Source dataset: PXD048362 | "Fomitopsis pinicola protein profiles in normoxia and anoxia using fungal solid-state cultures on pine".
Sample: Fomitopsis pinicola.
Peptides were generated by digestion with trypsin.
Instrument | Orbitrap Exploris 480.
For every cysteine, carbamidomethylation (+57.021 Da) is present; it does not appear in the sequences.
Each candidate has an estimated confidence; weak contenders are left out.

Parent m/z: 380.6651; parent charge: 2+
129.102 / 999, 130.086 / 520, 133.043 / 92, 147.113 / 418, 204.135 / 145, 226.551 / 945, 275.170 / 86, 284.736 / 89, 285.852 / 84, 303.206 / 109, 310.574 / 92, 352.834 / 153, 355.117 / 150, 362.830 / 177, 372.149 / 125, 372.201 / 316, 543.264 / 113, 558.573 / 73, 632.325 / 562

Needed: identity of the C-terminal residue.
It is lysine (K).

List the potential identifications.
CGHMAGK
Reliability: 99%

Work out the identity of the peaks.
mz,ion
129.102,y1-H2O
130.086,y1-NH3
147.113,y1
355.117,b3
204.135,y2
372.149,prec-NH3^2
543.264,y5
133.043,a1
275.170,y3